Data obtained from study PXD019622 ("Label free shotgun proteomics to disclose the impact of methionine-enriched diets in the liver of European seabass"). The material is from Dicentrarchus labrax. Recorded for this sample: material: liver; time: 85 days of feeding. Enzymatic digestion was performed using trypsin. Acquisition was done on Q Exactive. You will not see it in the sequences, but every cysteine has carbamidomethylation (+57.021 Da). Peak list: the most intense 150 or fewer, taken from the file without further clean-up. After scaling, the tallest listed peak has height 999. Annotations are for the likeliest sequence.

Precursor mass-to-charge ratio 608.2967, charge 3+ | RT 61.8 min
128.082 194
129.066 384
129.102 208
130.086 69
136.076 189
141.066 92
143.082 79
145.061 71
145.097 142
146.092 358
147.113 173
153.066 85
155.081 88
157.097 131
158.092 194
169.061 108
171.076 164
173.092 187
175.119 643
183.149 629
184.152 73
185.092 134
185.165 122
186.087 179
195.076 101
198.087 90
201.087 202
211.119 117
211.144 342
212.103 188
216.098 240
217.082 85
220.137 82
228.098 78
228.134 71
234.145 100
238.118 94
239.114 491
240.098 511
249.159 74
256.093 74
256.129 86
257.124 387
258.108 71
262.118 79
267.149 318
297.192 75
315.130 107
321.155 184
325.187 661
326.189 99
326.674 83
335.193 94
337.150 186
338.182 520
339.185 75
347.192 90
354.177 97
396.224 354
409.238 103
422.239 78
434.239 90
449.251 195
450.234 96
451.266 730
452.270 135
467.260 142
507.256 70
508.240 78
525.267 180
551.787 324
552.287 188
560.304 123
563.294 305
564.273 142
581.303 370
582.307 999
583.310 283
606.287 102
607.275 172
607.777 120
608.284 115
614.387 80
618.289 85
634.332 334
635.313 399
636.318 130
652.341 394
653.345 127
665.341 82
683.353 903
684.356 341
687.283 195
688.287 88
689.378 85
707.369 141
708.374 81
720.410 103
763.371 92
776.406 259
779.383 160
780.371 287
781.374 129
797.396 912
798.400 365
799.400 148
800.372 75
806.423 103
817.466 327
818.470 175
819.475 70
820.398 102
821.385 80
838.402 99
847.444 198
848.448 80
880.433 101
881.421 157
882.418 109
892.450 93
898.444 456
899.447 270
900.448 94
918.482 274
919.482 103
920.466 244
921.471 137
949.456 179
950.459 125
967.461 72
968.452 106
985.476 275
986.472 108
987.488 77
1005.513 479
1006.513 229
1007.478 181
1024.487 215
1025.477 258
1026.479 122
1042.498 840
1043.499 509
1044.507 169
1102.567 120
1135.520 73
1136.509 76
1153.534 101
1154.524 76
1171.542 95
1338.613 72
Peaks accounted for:
- 136.076: imm. Y
- 145.061: int. GS
- 158.092: y1-NH3
- 173.092: int. AE-CO
- 175.119: y1
- 183.149: int. PL-CO
- 184.152: int. PL-CO 13C
- 186.087: int. NA
- 198.087: int. TN-H2O
- 201.087: int. AE
- 211.144: int. PL
- 216.098: int. TN
- 228.134: int. LN
- 239.114: b2-H2O
- 240.098: b2-NH3
- 257.124: b2
- 258.108: int. AEG
- 315.130: int. NAE
- 321.155: y2-NH3
- 325.187: int. PLN
- 326.189: int. PLN 13C
- 337.150: b3-NH3
- 338.182: y2
- 339.185: y2 13C
- 354.177: b3
- 396.224: int. PLNA
- 434.239: y3-NH3
- 449.251: b4-H2O
- 450.234: b4-NH3
- 451.266: y3
- 452.270: y3 13C
- 467.260: b4
- 525.267: int. PLNAE
- 563.294: b5-H2O
- 564.273: b5-NH3
- 581.303: b5
- 582.307: y4
- 583.310: y4 13C
- 634.332: b6-H2O
- 635.313: b6-NH3
- 636.318: b6-NH3 13C
- 652.341: b6
- 653.345: b6 13C
- 665.341: y5-H2O
- 683.353: y5
- 684.356: y5 13C
- 763.371: b7-H2O
- 779.383: y6-H2O
- 780.371: y6-NH3
- 781.374: y6-NH3 13C
- 797.396: y6
- 798.400: y6 13C
- 799.400: y6 13C2
- 820.398: b8-H2O
- 821.385: b8-NH3
- 838.402: b8
- 880.433: y7-H2O
- 881.421: y7-NH3
- 882.418: y7-NH3 13C
- 898.444: y7
- 899.447: y7 13C
- 900.448: y7 13C2
- 967.461: y8-H2O
- 968.452: y8-NH3
- 985.476: y8
- 986.472: y8 13C
- 1024.487: y9-H2O
- 1025.477: y9-NH3
- 1026.479: y9-NH3 13C
- 1042.498: y9
- 1043.499: y9 13C
- 1044.507: y9 13C2
- 1153.534: y10-H2O
- 1171.542: y10
- 1338.613: y12-H2O
Match: QQPLNAEGSTNTMLYR (99%)
PTMs: none; Molecular formula: C76H123N23O27S; Precursor mass error: +0.2 ppm; Cleavages seen: 14 of 15; Neutral mass: 1821.868 Da; Order taken from the database: none